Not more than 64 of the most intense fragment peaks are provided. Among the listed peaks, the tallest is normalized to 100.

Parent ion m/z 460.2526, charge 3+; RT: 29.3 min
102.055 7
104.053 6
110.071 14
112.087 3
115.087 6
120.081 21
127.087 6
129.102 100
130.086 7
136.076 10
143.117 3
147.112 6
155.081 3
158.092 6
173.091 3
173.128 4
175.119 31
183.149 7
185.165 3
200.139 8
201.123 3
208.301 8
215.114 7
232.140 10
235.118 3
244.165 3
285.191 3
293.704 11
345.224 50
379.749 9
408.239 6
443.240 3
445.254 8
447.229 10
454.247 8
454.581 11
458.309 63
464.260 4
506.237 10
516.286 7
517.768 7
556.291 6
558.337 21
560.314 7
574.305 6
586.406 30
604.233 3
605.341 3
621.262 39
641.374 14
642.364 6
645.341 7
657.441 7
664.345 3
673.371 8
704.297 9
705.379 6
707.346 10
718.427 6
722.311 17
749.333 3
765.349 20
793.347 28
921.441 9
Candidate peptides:
1. RYGEDTAKIIGR (0.99)
Modified residues: none
Elemental formula: C59H99N19O19
Calculated monoisotopic mass: 1377.7365 Da
Precursor mass error: -0.4 ppm
Intensity explained: 56%
Backbone bonds with an ion: 8 of 11
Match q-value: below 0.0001
Neutral mass: 1377.736 Da
Fragment annotation:
y1 +R 175.119
y2 +G 232.140
y3 +I 345.224
y4 +I 458.309
y5 +K 586.406
y5^2 293.704
y6 +A 657.441
y7^2 +T 379.749
b4 506.237
b5 +D 621.262
b6 +T 722.311
b7 +A 793.347
b8 +K 921.441
b9^2 +I 517.768
b10^2 +I 574.305
y1-NH3 158.092
y2-NH3 215.114
y5-NH3^2 285.191
b5-NH3 604.233
b6-H2O 704.297
a7 765.349
precursor-H2O^3 454.247
precursor-NH3^3 454.581
int. TA-H2O 155.081
int. TA 173.091
int. AK 200.139
immonium E 102.055
immonium R-NH3 112.087
immonium Y 136.076

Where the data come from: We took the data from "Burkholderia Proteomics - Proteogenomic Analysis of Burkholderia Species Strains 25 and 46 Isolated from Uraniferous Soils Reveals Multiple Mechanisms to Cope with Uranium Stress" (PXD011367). The sample originates from Burkholderia sp. H5.7(2011). Experimental condition: strain: SRS-46; genome: SAMN08567954; material: cells; treatment: uranyl nitrate; dose: 1000 µM uranium; time: 1 day; medium: 4 M medium with 0.04% yeast extract. Digest: trypsin. The measurements were made on Q Exactive.